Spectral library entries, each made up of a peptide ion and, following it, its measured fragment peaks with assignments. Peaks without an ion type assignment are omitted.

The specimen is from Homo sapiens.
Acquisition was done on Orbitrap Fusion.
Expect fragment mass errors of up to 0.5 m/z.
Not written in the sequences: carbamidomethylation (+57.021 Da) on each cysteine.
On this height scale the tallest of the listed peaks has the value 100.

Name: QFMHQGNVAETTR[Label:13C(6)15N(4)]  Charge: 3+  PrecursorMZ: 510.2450
185.05 79 y1
248.12 15 a2
379.20 58 a3
387.19 52 y3
413.38 42 b7-18^2
498.20 36 b9-18^2 or y4-18
507.38 27 b9^2
516.25 82 y4
517.21 16 y4 iso1
526.22 18 b4-18
544.31 18 b4
587.29 100 y5
588.23 28 y5 iso1
627.36 20 y11^2
672.25 18 b5
686.41 23 y6
800.33 15 y7
857.34 21 y8
Match confidence: almost certain, 99%

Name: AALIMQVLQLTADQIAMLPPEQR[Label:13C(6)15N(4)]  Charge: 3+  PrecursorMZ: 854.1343
185.10 6 y1
256.16 16 b3
313.21 14 y2
318.63 10 y5^2
369.21 10 b4
370.22 3 b4 iso1
442.24 2 y3
500.28 6 b5
521.22 2 y4-18
539.26 9 y4
540.27 3 y4 iso1
618.34 13 y5-18 or b12-18^2
628.39 7 b6
629.33 3 b6 iso1
636.35 100 y5
637.31 26 y5 iso1
710.34 3 b7-17
727.40 13 b7
728.34 7 b7 iso1
749.39 16 y6
750.39 5 y6 iso1
840.45 7 b8
880.43 21 y7
881.42 9 y7 iso1
950.50 3 b9-18
951.46 36 y8
952.43 17 y8 iso1
968.48 8 b9
969.46 6 b9 iso1
1064.51 7 y9
1065.52 4 y9 iso1
1081.56 8 b10
1082.58 6 b10 iso1
1182.59 3 b11
1183.63 2 b11 iso1
1307.56 2 y11
Match confidence: almost certain, 99%

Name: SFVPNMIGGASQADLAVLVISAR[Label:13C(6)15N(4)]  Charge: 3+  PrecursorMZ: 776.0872
185.14 36 y1
207.13 59 a2
229.09 12 y4^2
235.10 83 b2
256.17 16 y2
325.13 13 y3-18
334.18 22 b3
343.15 73 y3
438.25 8 y4-18
456.23 73 y4
457.21 20 y4 iso1
555.35 100 y5
556.33 24 y5 iso1
569.30 5 y11^2
668.43 92 y6
669.43 37 y6 iso1
676.31 12 b6
677.29 6 b6 iso1
767.44 83 y7
768.45 30 y7 iso1
771.42 11 b16-18^2 or b7-18
789.31 16 b7
790.32 7 b7 iso1
838.49 81 y8
839.46 35 y8 iso1
951.61 22 y9
952.54 14 y9 iso1
974.44 7 b10
997.24 8 y20^2
1066.57 38 y10
1067.57 26 y10 iso1
1137.63 28 y11
1138.65 21 y11 iso1
1265.62 6 y12
1352.65 9 y13
1353.67 7 y13 iso1
1375.51 12 b14
1376.51 12 b14 iso1
1537.71 13 y16
1538.72 13 y16 iso1
Match confidence: almost certain, 99%